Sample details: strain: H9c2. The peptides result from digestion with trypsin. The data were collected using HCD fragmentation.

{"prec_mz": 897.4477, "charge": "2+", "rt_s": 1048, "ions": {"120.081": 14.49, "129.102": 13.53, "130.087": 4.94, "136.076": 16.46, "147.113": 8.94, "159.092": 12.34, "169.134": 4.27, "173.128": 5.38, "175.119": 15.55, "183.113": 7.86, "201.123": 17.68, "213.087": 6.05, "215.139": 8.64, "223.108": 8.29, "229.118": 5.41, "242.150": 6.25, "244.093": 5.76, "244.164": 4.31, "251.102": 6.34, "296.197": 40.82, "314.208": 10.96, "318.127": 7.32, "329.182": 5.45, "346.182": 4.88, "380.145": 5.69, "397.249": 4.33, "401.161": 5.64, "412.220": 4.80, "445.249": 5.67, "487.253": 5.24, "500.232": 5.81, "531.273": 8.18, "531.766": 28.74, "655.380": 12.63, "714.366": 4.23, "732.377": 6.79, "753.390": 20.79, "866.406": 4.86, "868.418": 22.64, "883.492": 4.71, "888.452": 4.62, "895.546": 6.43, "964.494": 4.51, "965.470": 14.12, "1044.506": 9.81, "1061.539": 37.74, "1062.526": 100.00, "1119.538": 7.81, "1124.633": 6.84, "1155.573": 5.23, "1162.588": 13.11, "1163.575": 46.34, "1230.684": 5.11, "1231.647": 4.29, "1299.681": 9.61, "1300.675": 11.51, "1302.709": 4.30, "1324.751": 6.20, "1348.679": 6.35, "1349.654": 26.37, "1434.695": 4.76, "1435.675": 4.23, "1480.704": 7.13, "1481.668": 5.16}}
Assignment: VTIMWTPPN[+0.9840]SAVTGYR [very strong, 99%]
Modified residues: deamidation on N9; Formula: C81H124N20O24S; Calculated monoisotopic mass: 1792.8818 Da; Mass error: -0.5 ppm; Share of listed intensity explained: 61%; Cleavages seen: 9 of 15; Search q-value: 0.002
Fragment ions: 136.076 imm(Y), 159.092 imm(W), 173.128 a(2), 175.119 y(1), 183.113 b(2)-H2O, 201.123 b(2), 213.087 PN[+0.9840] internal, 215.139 TI internal, 296.197 b(3)-H2O, 314.208 b(3), 318.127 MW internal, 329.182 AVTG internal, 346.182 TIM internal, 445.249 b(4), 531.766 y(10)++, 714.366 b(6)-H2O, 732.377 b(6), 753.390 y(7), 868.418 y(8), 888.452 precursor-H2O++, 965.470 y(9), 1044.506 y(10)-H2O, 1062.526 y(10), 1163.575 y(11), 1349.654 y(12), 1480.704 y(13)